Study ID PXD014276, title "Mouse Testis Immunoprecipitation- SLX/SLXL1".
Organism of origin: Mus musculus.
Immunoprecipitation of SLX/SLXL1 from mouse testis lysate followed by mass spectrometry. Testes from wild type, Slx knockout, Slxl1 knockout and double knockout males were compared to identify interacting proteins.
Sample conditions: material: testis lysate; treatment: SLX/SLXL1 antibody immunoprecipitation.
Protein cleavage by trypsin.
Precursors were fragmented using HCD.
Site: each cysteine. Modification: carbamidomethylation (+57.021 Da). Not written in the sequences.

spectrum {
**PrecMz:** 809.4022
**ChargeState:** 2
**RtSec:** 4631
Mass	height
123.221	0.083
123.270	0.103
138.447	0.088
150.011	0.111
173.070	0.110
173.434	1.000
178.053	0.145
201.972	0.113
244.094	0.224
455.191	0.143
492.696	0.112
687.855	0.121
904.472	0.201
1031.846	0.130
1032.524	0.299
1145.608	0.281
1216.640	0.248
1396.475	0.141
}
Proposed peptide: DGASAALQEEEKELK (prob. 0.90)
Formula: C67H112N18O28
Calculated monoisotopic mass: 1616.7893 Da
Mass error: +0.3 ppm
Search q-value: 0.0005
From protein: GI:13385330 (1700010I14Rik, Q7TPG0)
Residues: 134-148
Protein's organism: Mus musculus
Precursor neutral mass: 1616.790 Da
Stretches of unproven order: D1-A3, S4-A5, E9-K15
Peak identities: b3 (244.09); b6-H2O (455.19); y12++ (687.86); y7 (904.47); y8 (1032.52); y9 (1145.61); y10 (1216.64)